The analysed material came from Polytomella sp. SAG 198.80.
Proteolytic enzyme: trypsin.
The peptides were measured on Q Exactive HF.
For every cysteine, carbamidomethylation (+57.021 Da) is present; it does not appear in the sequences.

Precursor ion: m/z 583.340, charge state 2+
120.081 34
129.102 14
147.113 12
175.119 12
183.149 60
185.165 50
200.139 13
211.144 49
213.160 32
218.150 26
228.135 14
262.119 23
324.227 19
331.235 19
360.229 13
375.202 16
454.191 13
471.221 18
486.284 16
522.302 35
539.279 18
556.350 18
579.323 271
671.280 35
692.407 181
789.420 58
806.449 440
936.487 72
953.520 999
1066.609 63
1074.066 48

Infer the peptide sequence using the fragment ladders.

Precursor neutral mass is 1164.665 Da (m/z 583.340, charge state 2+).

Here is the y series, read from the C-terminus and starting from water plus a proton (19.018):
y1 175.119: +156.101 = R
y ion 522.302: +347.183 = residues left unassigned
y ion 579.323: +57.021 = G
y ion 692.407: +113.084 = L/I
y ion 806.449: +114.042 = N
y ion 953.520: +147.071 = F
y ion 1066.609: +113.089 = L/I
Taking the last y ion from MH+ leaves 99.06 = V

Series: b; read from: N-terminus; start: a proton (1.007):
b2 213.160: +212.153 = a gap that may be L/I + V (this step gives no order)
b3 360.229: +147.069 = F

These singly charged ions give only part of the sequence: VLFNLG(347.183 Da)R. Any L could be I.

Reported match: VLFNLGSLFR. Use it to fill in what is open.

The gap of 347.183 is SLF, calculated 347.185.
Peptide mass: 1164.666 Da (calculated).

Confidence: confident, 99%
Peak identities: y1 (175.119); y4 (522.302); y5 (579.323); y6 (692.407); y7 (806.449); y8 (953.520); y9 (1066.609); b2 (213.160); b3 (360.229); y7-NH3 (789.420); y8-NH3 (936.487); a2 (185.165); internal NL-CO (200.139); internal NL (228.135); internal FN (262.119); internal LFN (375.202); imm(F) (120.081)